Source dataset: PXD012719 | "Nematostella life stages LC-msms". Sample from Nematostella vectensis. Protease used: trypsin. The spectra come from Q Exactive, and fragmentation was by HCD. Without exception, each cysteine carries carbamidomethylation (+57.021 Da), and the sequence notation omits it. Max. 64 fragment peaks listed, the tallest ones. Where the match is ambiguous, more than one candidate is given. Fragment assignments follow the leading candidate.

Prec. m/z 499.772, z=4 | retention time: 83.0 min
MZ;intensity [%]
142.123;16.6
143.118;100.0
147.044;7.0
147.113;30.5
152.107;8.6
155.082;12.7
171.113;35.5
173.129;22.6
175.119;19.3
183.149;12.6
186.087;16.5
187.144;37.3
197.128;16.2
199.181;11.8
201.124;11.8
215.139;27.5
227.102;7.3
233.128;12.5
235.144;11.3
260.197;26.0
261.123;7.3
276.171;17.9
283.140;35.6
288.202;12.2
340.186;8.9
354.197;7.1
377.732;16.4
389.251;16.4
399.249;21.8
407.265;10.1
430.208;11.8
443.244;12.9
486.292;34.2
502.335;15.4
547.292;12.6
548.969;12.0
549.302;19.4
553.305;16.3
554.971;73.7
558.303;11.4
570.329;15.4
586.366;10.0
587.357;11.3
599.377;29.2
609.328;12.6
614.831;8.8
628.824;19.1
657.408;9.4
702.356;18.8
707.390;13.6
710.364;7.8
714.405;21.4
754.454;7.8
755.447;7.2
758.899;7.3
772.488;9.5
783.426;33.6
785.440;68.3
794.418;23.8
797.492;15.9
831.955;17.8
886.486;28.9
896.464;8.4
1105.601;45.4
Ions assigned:
147.113 → y1
260.197 → y2
407.265 → y3
570.329 → y4
707.390 → y5
354.197 → y5++
794.418 → y6
1105.601 → y9
553.305 → y9++
783.426 → y13++
831.955 → y14++
554.971 → y14+++
609.328 → y15+++
171.113 → b2
143.118 → a2
283.140 → int(PGQ)
430.208 → int(PGQF)
558.303 → int(PGQFK)
Match: AVYPGQFKPTISHYFIK - 99%
Chemical formula: C98H142N22O23
Monoisotopic mass: 1995.0618 Da
Protein's organism: Nematostella vectensis
Neutral mass: 1995.059 Da